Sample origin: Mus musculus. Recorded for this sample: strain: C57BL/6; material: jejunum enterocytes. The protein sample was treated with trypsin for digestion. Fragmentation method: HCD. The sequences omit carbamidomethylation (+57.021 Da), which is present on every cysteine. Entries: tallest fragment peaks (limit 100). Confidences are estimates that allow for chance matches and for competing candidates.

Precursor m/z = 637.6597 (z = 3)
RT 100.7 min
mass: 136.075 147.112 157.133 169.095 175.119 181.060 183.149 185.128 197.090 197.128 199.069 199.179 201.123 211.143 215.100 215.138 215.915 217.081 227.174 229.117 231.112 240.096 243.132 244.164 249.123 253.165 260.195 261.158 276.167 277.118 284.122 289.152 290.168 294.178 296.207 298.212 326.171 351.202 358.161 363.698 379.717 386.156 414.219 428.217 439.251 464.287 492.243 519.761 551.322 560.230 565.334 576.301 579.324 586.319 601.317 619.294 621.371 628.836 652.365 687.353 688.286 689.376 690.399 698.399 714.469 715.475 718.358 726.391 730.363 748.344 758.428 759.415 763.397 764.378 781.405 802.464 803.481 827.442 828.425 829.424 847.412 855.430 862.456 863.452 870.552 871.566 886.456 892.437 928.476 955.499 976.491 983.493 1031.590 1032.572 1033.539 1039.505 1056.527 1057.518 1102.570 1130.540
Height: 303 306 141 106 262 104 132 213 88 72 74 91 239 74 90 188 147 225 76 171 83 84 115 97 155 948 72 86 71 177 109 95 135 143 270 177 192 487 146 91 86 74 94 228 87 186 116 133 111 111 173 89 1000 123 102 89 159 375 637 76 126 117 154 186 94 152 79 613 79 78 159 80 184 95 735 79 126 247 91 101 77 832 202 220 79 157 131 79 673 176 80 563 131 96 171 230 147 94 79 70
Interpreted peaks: 147.112 y1; 294.178 y2; 351.202 y3; 464.287 y4; 565.334 y5; 652.365 y6; 781.405 y7; 928.476 y8; 1056.527 y9; 296.207 b2; 579.324 b5; 290.168 b5++; 726.391 b6; 363.698 b6++; 855.430 b7; 428.217 b7++; 983.493 b8; 492.243 b8++; 763.397 y7-H2O; 764.378 y7-NH3; 1039.505 y9-NH3; 519.761 y9-H2O++; 698.399 a6; 827.442 a7; 955.499 a8; 197.128 internal TI-H2O; 199.069 internal ES-H2O; 215.138 internal TI; 217.081 internal ES; 249.123 internal EF-CO; 277.118 internal EF; 284.122 internal PGE; 560.230 internal PGEFE
Sequences that fit: {"[Delta:H(2)C(2)]-IRPGEFEQFESTIGFK": 0.85}
Calculated monoisotopic mass: 1909.9574 Da
Error: -0.1 ppm
Bonds covered: 12 of 15
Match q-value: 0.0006
Order not fixed by the main ion series: I1-R2, P3-E5